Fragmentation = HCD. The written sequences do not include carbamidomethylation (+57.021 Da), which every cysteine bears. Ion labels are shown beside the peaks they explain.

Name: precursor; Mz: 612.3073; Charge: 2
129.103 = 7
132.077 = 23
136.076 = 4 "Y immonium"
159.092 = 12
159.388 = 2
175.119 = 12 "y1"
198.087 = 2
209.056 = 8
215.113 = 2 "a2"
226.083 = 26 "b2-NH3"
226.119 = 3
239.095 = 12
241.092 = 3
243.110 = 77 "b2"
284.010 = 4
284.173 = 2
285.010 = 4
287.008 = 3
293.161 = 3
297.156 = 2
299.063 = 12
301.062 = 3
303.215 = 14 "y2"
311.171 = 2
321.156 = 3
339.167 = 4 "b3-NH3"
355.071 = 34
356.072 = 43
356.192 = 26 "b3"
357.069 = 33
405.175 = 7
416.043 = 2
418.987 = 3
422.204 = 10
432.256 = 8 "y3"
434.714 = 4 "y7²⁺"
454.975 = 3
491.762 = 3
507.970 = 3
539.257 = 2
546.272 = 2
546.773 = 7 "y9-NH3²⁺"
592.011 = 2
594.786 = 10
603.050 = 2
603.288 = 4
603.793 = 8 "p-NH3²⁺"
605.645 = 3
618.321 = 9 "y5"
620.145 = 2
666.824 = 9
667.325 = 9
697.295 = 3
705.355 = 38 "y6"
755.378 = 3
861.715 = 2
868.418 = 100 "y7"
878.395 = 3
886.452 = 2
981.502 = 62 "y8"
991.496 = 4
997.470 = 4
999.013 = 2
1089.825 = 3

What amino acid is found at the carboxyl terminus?
Arginine, written R.

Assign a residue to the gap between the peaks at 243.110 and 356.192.
A gap of 113.082 fits leucine or isoleucine (L/I), residue mass 113.084.

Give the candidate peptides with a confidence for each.
NQIYSADEKR (very strong)

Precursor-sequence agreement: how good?
Error +4.8 ppm vs. calculated m/z 612.3044.

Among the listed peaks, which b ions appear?
b2 and b3.

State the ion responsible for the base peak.
m/z 868.418 represents y7, namely the last 7 residues (YSADEKR), charge 1+.

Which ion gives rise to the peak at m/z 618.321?
The ion y5 gives the peak at m/z 618.321; it corresponds to the last 5 residues (ADEKR), charge 1+.